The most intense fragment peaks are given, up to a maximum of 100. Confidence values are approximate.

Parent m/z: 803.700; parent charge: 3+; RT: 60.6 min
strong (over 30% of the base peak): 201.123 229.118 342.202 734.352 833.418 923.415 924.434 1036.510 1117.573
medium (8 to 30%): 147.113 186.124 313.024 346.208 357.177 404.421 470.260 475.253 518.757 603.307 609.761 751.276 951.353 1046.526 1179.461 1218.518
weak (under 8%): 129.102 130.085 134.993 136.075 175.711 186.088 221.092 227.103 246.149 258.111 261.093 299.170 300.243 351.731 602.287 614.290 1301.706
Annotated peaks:
147.113,y1 +K
346.208,y3 +AQ
475.253,y4 +E
603.307,y5 +Q
734.352,y6 +M
833.418,y7 +V
1046.526,y9 +NV
1117.573,y10 +A
1301.706,y12 +AL
229.118,b2 +DL
342.202,b3 +L
602.287,b5 +ME
1179.461,b10
129.102,y1-H2O
130.085,y1-NH3
201.123,a2
186.088,internal-AN
258.111,internal-QE
261.093,internal-ME
299.170,internal-LAN
Top hit: DLLMEEDDM(ox)ALANVVMQEAQK
Chance of being right: 80%
Also possible: DLLM(ox)EEDDMALANVVMQEAQK (confidence 5%)
Protein: Condensin-2 complex subunit D3 (NCAPD3, P42695)
Protein positions: 1166-1186
Taxon: Homo sapiens
Observed mass: 2408.078 Da

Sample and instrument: Sample organism: Homo sapiens. Proteins were subjected to digestion with trypsin. Fragmentation was carried out by HCD.